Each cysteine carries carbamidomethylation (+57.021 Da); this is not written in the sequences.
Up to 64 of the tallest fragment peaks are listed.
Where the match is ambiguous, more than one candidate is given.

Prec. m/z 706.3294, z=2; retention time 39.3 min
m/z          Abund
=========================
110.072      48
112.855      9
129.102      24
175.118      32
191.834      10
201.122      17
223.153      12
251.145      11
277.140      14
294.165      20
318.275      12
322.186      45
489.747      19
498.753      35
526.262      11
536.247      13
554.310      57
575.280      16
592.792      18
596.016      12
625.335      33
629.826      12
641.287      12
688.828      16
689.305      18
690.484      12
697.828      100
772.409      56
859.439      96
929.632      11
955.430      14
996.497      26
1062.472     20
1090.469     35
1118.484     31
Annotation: 175.118 = y(1)+, 322.186 = y(2)+, 955.430 = y(7)+, 1118.484 = y(8)+, 294.165 = b(2)+, 1090.469 = b(8)+, 277.140 = b(2)-NH3+, 1062.472 = a(8)+, 110.072 = immonium H
Assignment: HRYEFNNEFR (90%)
Modified residues: none
Formula: C63H86N20O18
Share of listed intensity explained: 28%
Bonds covered: 4 of 9
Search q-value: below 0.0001
Source protein: CTP synthase (pyrG, A0ABN3ZDM4)
Protein positions: 461-470
Taxon: Bacillus atrophaeus
Order not fixed by the main ion series: H1-R2, E4-E8
Apparently also in the isolation window: EVSTHSFAPGAGPR, charge 2, m/z 706.85; its peaks: 625.335 = y(7)+, 641.287 = b(6)+, 772.409 = y(8)+, 859.439 = y(9)+, 996.497 = y(10)+

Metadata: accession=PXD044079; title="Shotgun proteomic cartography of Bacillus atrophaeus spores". The analysed material came from Bacillus atrophaeus ATCC 9372. The sample: strain: ATCC 9372; material: spores; extract: SDS-PAGE single band, trypsin digest. Digest: trypsin. The spectra were recorded on Q Exactive HF.